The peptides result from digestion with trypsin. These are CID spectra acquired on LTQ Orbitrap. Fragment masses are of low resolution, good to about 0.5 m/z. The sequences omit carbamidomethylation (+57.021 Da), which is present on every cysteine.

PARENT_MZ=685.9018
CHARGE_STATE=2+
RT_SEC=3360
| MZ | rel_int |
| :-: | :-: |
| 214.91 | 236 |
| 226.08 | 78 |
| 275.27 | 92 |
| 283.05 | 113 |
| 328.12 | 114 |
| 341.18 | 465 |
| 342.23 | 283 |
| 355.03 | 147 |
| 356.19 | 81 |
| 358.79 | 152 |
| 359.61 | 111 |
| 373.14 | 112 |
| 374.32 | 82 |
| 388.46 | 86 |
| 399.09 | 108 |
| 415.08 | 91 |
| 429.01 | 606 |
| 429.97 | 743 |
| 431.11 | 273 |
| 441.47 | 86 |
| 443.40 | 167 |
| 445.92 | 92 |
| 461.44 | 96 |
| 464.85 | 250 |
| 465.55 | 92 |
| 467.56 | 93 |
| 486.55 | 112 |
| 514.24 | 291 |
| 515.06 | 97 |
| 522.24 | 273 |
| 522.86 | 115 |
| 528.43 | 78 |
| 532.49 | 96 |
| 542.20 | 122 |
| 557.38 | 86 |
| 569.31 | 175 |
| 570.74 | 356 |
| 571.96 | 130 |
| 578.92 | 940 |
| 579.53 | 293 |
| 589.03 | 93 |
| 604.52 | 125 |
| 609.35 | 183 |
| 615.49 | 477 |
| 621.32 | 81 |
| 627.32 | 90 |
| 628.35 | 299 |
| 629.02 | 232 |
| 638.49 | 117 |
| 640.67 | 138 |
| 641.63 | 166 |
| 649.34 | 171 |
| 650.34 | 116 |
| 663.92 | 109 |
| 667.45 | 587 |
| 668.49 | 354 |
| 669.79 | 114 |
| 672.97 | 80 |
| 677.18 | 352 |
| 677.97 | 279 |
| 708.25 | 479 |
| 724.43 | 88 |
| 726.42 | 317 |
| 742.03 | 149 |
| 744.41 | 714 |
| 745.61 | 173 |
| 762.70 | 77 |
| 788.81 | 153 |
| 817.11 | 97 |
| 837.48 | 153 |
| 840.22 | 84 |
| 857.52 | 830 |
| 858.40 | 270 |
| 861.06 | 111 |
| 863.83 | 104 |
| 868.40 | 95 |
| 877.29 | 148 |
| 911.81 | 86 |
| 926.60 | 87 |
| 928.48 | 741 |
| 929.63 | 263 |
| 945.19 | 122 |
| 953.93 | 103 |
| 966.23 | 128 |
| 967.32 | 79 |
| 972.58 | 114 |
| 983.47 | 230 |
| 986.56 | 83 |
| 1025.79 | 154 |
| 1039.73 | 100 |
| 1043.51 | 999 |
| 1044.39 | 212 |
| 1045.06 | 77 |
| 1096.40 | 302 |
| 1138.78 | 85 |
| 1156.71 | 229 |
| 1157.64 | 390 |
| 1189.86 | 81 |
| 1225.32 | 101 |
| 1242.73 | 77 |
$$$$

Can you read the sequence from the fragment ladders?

The precursor sits at m/z 685.9018 with charge 2+, so the neutral mass is 1369.789 Da.

y series from the C-terminal end, starting value H2O + H+ (19.018):
y2 275.27: +256.25 = a mass that would fit K/Q + K/Q
y 615.49: +340.22 = an unresolved gap
y 744.41: +128.92 = E
y 857.52: +113.11 = L/I
y 928.48: +70.96 = A
y 1043.51: +115.03 = D
y 1156.71: +113.20 = L/I
Remainder from the last y ion to MH+: 214.09 = possibly D + V, or L/I + T (order not shown)

b ions in order from the N-terminus, measured from a proton (1.007):
b2 214.91: +213.90 = possibly D + V, or L/I + T (order not shown)
b3 328.12: +113.21 = L/I
b 514.24: +186.12 = possibly W, or A + D, or E + G, or S + V (order not shown)
b 627.32: +113.08 = L/I
b 983.47: +356.15 = an unresolved gap
b 1096.40: +112.93 = L/I
Gap between the last b ion and the whole peptide (MH+, less water): 256.39 = a mass that would fit K/Q + K/Q

From b 983.47, y 615.49 and the neutral mass: 227.16 = possibly A + R, or K/Q + V, or L/I + N (order not shown)

Putting the steps together: {213.90}LDALE{227.16}L{256.25}. This is not a full sequence. L = Leu or Ile.

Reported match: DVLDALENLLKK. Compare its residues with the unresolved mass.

DV accounts for the 213.90 gap (calc. 214.095).
NL accounts for the 227.16 gap (calc. 227.127).
KK accounts for the 256.25 gap (calc. 256.190).
Its calculated mass is 1369.782 Da, and the precursor gives 1369.789.

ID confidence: firm
Assigned peaks:
1043.51 → y9
578.92 → y10++
857.52 → y7
928.48 → y8
744.41 → y6
615.49 → y5
677.18 → precursor-H2O++
1096.40 → b10
628.35 → y11++
514.24 → b5
858.40 → y7 isotope
929.63 → y8 isotope
464.85 → y8++
214.91 → b2
983.47 → b9
1156.71 → y10
1044.39 → y9 isotope
609.35 → b6-H2O
328.12 → b3
515.06 → b5 isotope
275.27 → y2
415.08 → a4
627.32 → b6